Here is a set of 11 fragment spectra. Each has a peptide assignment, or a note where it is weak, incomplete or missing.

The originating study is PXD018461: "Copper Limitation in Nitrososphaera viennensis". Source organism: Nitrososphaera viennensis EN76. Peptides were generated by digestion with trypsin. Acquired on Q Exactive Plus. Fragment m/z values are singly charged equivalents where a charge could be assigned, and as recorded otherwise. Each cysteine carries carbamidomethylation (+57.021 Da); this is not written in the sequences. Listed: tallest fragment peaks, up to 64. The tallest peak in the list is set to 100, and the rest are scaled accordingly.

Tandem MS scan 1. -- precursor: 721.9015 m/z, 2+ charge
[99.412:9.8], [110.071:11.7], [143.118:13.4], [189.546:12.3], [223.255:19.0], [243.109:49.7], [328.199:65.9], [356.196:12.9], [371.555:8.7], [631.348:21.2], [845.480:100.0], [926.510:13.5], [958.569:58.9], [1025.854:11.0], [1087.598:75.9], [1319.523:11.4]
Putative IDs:
- GGAGIEITIEQARK (0.90)
Explained peaks:
[99.412:9.8] [none], [110.071:11.7] [none], [143.118:13.4] [none], [189.546:12.3] [none], [223.255:19.0] [none], [243.109:49.7] [b4], [328.199:65.9] [a5], [356.196:12.9] [b5], [371.555:8.7] [none], [631.348:21.2] [y5], [845.480:100.0] [y7], [926.510:13.5] [none], [958.569:58.9] [y8], [1025.854:11.0] [none], [1087.598:75.9] [y9], [1319.523:11.4] [none]

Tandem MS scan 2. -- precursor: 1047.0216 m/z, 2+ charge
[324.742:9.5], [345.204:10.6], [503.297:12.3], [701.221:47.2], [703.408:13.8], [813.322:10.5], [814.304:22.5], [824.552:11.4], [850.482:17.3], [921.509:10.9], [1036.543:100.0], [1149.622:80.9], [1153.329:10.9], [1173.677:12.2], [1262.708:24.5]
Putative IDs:
- QSEDEELLIDAFSLSLQR (0.90)
Explained peaks:
[324.742:9.5] [none], [345.204:10.6] [none], [503.297:12.3] [y4], [701.221:47.2] [b6-NH3], [703.408:13.8] [y6], [813.322:10.5] [b7-H2O], [814.304:22.5] [b7-NH3], [824.552:11.4] [none], [850.482:17.3] [y7], [921.509:10.9] [y8], [1036.543:100.0] [y9], [1149.622:80.9] [y10], [1153.329:10.9] [none], [1173.677:12.2] [none], [1262.708:24.5] [y11]

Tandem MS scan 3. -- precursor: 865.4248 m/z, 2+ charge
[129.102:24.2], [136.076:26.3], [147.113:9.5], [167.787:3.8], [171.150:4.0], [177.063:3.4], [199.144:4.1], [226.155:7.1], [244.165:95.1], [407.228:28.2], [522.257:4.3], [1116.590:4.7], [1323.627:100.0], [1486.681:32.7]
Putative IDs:
- VVEEVRYDFADYPK (0.90)
Explained peaks:
[129.102:24.2] [y1-H2O], [136.076:26.3] [immonium Y], [147.113:9.5] [y1], [167.787:3.8] [none], [171.150:4.0] [a2], [177.063:3.4] [none], [199.144:4.1] [b2], [226.155:7.1] [y2-H2O], [244.165:95.1] [y2], [407.228:28.2] [y3], [522.257:4.3] [y4], [1116.590:4.7] [none], [1323.627:100.0] [b11], [1486.681:32.7] [b12]

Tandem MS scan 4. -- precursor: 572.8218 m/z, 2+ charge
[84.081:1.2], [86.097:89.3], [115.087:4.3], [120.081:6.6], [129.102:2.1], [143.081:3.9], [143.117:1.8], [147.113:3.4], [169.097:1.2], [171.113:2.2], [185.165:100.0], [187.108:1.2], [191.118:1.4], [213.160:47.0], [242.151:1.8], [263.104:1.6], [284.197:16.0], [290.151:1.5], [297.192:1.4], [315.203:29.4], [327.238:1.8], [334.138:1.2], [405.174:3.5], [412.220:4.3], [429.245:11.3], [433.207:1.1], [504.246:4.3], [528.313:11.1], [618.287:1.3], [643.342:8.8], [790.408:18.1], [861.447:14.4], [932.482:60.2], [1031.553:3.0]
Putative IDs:
- IVAAFDVNPAK (0.99)
Explained peaks:
[84.081:1.2] [immonium K-NH3], [86.097:89.3] [immonium L/I], [115.087:4.3] [internal AA-CO], [120.081:6.6] [immonium F], [129.102:2.1] [y1-H2O], [143.081:3.9] [internal AA], [143.117:1.8] [internal VA-CO], [147.113:3.4] [y1], [169.097:1.2] [internal PA], [171.113:2.2] [internal VA], [185.165:100.0] [a2], [187.108:1.2] [none], [191.118:1.4] [none], [213.160:47.0] [b2], [242.151:1.8] [internal VAA], [263.104:1.6] [internal FD], [284.197:16.0] [b3], [290.151:1.5] [internal AAF], [297.192:1.4] [y3-H2O], [315.203:29.4] [y3], [327.238:1.8] [none], [334.138:1.2] [internal AFD], [405.174:3.5] [internal AAFD], [412.220:4.3] [y4-NH3], [429.245:11.3] [y4], [433.207:1.1] [internal AFDV], [504.246:4.3] [none], [528.313:11.1] [y5], [618.287:1.3] [none], [643.342:8.8] [y6], [790.408:18.1] [y7], [861.447:14.4] [y8], [932.482:60.2] [y9], [1031.553:3.0] [y10]

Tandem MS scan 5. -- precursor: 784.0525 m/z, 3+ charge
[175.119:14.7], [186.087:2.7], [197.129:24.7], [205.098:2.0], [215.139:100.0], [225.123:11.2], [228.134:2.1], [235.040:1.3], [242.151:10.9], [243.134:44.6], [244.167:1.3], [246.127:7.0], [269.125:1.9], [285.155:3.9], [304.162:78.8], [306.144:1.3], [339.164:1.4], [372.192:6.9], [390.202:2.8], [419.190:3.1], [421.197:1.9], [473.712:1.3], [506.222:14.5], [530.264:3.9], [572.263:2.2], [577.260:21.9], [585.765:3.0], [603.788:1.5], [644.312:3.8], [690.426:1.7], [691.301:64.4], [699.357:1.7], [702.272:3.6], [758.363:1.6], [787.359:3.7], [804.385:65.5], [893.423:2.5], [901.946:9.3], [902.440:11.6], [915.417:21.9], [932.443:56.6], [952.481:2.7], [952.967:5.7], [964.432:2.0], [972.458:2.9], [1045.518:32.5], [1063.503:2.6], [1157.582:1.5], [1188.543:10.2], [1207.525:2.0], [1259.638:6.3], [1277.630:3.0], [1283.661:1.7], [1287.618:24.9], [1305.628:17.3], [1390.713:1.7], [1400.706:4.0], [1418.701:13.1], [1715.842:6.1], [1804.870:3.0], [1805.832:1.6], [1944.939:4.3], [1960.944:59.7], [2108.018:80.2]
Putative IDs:
- ELFGTSWRDNVLQLNASDER (0.99)
Explained peaks:
[175.119:14.7] [y1], [186.087:2.7] [internal NA], [197.129:24.7] [none], [205.098:2.0] [internal FG], [215.139:100.0] [a2], [225.123:11.2] [b2-H2O], [228.134:2.1] [internal LN], [235.040:1.3] [none], [242.151:10.9] [internal LQ], [243.134:44.6] [b2], [244.167:1.3] [none], [246.127:7.0] [none], [269.125:1.9] [none], [285.155:3.9] [none], [304.162:78.8] [y2], [306.144:1.3] [internal FGT], [339.164:1.4] [none], [372.192:6.9] [b3-H2O], [390.202:2.8] [b3], [419.190:3.1] [y3], [421.197:1.9] [none], [473.712:1.3] [none], [506.222:14.5] [y4], [530.264:3.9] [b5-H2O], [572.263:2.2] [none], [577.260:21.9] [y5], [585.765:3.0] [none], [603.788:1.5] [b10²⁺], [644.312:3.8] [b11-H2O²⁺], [690.426:1.7] [none], [691.301:64.4] [y6], [699.357:1.7] [none], [702.272:3.6] [none], [758.363:1.6] [none], [787.359:3.7] [y7-NH3], [804.385:65.5] [y7], [893.423:2.5] [y15-NH3²⁺], [901.946:9.3] [y15²⁺], [902.440:11.6] [y15²⁺+i], [915.417:21.9] [y8-NH3], [932.443:56.6] [y8], [952.481:2.7] [y16²⁺], [952.967:5.7] [none], [964.432:2.0] [none], [972.458:2.9] [y17-NH3²⁺], [1045.518:32.5] [y9], [1063.503:2.6] [none], [1157.582:1.5] [none], [1188.543:10.2] [b10-H2O], [1207.525:2.0] [none], [1259.638:6.3] [none], [1277.630:3.0] [a11], [1283.661:1.7] [none], [1287.618:24.9] [b11-H2O], [1305.628:17.3] [b11], [1390.713:1.7] [a12], [1400.706:4.0] [b12-H2O], [1418.701:13.1] [b12], [1715.842:6.1] [y14], [1804.870:3.0] [none], [1805.832:1.6] [none], [1944.939:4.3] [none], [1960.944:59.7] [y17], [2108.018:80.2] [y18]

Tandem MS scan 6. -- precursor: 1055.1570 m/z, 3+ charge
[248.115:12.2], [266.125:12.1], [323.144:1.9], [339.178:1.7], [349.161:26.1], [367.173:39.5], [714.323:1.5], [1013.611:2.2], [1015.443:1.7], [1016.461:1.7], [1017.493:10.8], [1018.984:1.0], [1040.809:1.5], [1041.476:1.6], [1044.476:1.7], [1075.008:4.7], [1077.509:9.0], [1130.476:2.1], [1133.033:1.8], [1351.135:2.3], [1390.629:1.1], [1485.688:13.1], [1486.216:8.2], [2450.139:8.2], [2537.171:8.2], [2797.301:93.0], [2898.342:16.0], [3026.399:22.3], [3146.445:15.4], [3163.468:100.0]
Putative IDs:
- HGATPYSSVDDMLAQERLDACLVCTPTR (0.90)
Explained peaks:
[248.115:12.2] [b3-H2O], [266.125:12.1] [b3], [323.144:1.9] [none], [339.178:1.7] [a4], [349.161:26.1] [b4-H2O], [367.173:39.5] [b4], [714.323:1.5] [b7], [1013.611:2.2] [none], [1015.443:1.7] [b10], [1016.461:1.7] [none], [1017.493:10.8] [y17²⁺], [1018.984:1.0] [none], [1040.809:1.5] [none], [1041.476:1.6] [none], [1044.476:1.7] [none], [1075.008:4.7] [y18²⁺], [1077.509:9.0] [y9], [1130.476:2.1] [b11], [1133.033:1.8] [none], [1351.135:2.3] [none], [1390.629:1.1] [y24-NH3²⁺], [1485.688:13.1] [none], [1486.216:8.2] [none], [2450.139:8.2] [y21], [2537.171:8.2] [y22], [2797.301:93.0] [y24], [2898.342:16.0] [y25], [3026.399:22.3] [y27], [3146.445:15.4] [none], [3163.468:100.0] [precursor]

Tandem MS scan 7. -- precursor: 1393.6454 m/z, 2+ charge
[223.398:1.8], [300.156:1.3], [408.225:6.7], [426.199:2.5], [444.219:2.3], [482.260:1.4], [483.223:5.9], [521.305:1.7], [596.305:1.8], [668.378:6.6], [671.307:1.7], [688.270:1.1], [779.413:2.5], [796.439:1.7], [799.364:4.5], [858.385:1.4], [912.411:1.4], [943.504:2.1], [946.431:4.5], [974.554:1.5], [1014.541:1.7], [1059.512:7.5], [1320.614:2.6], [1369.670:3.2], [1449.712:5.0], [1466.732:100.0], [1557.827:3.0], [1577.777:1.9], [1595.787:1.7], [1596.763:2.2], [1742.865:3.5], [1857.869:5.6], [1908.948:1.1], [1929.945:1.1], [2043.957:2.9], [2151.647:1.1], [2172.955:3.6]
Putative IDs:
- AVEGGSIEDADFEPPEEAFQFINFK (0.99)
Explained peaks:
[223.398:1.8] [none], [300.156:1.3] [b3], [408.225:6.7] [y3], [426.199:2.5] [none], [444.219:2.3] [none], [482.260:1.4] [none], [483.223:5.9] [b6-H2O], [521.305:1.7] [y4], [596.305:1.8] [b7-H2O], [668.378:6.6] [y5], [671.307:1.7] [internal PPEEAF], [688.270:1.1] [none], [779.413:2.5] [y6-NH3], [796.439:1.7] [y6], [799.364:4.5] [none], [858.385:1.4] [b9], [912.411:1.4] [none], [943.504:2.1] [y7], [946.431:4.5] [none], [974.554:1.5] [none], [1014.541:1.7] [y8], [1059.512:7.5] [none], [1320.614:2.6] [none], [1369.670:3.2] [y11], [1449.712:5.0] [y12-NH3], [1466.732:100.0] [y12], [1557.827:3.0] [none], [1577.777:1.9] [y13-H2O], [1595.787:1.7] [y13], [1596.763:2.2] [none], [1742.865:3.5] [none], [1857.869:5.6] [y15], [1908.948:1.1] [none], [1929.945:1.1] [none], [2043.957:2.9] [none], [2151.647:1.1] [none], [2172.955:3.6] [none]

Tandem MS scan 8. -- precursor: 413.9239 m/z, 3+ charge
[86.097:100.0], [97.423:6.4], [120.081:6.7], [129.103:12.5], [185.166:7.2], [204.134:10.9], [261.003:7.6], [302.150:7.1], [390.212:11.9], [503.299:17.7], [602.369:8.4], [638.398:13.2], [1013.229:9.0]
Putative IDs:
- VRAPTLVLWGK (0.90)
Explained peaks:
[86.097:100.0] [immonium L/I], [97.423:6.4] [none], [120.081:6.7] [none], [129.103:12.5] [y1-H2O], [185.166:7.2] [none], [204.134:10.9] [y2], [261.003:7.6] [none], [302.150:7.1] [none], [390.212:11.9] [y3], [503.299:17.7] [y4], [602.369:8.4] [y5], [638.398:13.2] [b6], [1013.229:9.0] [none]

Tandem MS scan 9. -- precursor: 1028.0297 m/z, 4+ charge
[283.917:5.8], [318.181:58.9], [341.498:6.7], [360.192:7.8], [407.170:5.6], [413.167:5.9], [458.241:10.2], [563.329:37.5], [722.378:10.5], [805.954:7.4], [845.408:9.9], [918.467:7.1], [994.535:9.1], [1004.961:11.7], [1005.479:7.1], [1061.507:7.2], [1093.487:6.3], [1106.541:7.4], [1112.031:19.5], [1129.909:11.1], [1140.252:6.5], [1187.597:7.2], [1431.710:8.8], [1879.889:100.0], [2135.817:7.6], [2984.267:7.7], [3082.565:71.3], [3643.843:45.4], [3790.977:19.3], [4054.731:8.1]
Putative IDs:
- FAVFSAVASLVRPGEEIITIEPAWPAYRECADFIGAR (0.60)
- anything else (0.40)
Explained peaks:
[283.917:5.8] [none], [318.181:58.9] [b3], [341.498:6.7] [none], [360.192:7.8] [none], [407.170:5.6] [none], [413.167:5.9] [internal PGEE], [458.241:10.2] [none], [563.329:37.5] [y5], [722.378:10.5] [b7], [805.954:7.4] [none], [845.408:9.9] [none], [918.467:7.1] [none], [994.535:9.1] [b19²⁺], [1004.961:11.7] [y17²⁺], [1005.479:7.1] [none], [1061.507:7.2] [y18²⁺], [1093.487:6.3] [none], [1106.541:7.4] [none], [1112.031:19.5] [y19²⁺], [1129.909:11.1] [y30³⁺], [1140.252:6.5] [none], [1187.597:7.2] [none], [1431.710:8.8] [none], [1879.889:100.0] [y16], [2135.817:7.6] [none], [2984.267:7.7] [none], [3082.565:71.3] [none], [3643.843:45.4] [none], [3790.977:19.3] [none], [4054.731:8.1] [none]

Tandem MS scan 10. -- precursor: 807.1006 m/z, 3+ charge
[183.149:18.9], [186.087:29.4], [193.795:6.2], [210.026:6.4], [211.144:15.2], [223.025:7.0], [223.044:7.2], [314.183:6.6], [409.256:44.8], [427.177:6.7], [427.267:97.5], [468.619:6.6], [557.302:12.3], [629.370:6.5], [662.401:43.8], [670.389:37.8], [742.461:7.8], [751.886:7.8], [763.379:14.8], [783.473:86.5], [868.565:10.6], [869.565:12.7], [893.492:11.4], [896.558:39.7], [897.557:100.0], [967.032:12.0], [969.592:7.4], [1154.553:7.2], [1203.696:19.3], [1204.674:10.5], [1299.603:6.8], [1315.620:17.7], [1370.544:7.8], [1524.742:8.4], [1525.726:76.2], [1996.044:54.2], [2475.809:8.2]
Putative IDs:
- RGTLEILIPLCCTTEPVRYK (0.90)
Explained peaks:
[183.149:18.9] [none], [186.087:29.4] [none], [193.795:6.2] [none], [210.026:6.4] [none], [211.144:15.2] [none], [223.025:7.0] [none], [223.044:7.2] [none], [314.183:6.6] [none], [409.256:44.8] [none], [427.177:6.7] [none], [427.267:97.5] [none], [468.619:6.6] [none], [557.302:12.3] [b5], [629.370:6.5] [none], [662.401:43.8] [y5], [670.389:37.8] [b6], [742.461:7.8] [none], [751.886:7.8] [none], [763.379:14.8] [none], [783.473:86.5] [b7], [868.565:10.6] [a8], [869.565:12.7] [none], [893.492:11.4] [none], [896.558:39.7] [b8], [897.557:100.0] [none], [967.032:12.0] [none], [969.592:7.4] [none], [1154.553:7.2] [none], [1203.696:19.3] [none], [1204.674:10.5] [none], [1299.603:6.8] [none], [1315.620:17.7] [none], [1370.544:7.8] [none], [1524.742:8.4] [none], [1525.726:76.2] [none], [1996.044:54.2] [none], [2475.809:8.2] [none]

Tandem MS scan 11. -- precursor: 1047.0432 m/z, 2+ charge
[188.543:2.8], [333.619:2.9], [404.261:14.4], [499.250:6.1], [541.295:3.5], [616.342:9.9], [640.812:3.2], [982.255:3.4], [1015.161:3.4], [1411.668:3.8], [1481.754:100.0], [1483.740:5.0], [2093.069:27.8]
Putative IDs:
- AAGLDALPGGGAEIFHPDTRK (0.60)
- anything else (0.40)
Explained peaks:
[188.543:2.8] [none], [333.619:2.9] [none], [404.261:14.4] [y3], [499.250:6.1] [b6], [541.295:3.5] [none], [616.342:9.9] [y5], [640.812:3.2] [none], [982.255:3.4] [none], [1015.161:3.4] [none], [1411.668:3.8] [none], [1481.754:100.0] [y14], [1483.740:5.0] [none], [2093.069:27.8] [precursor]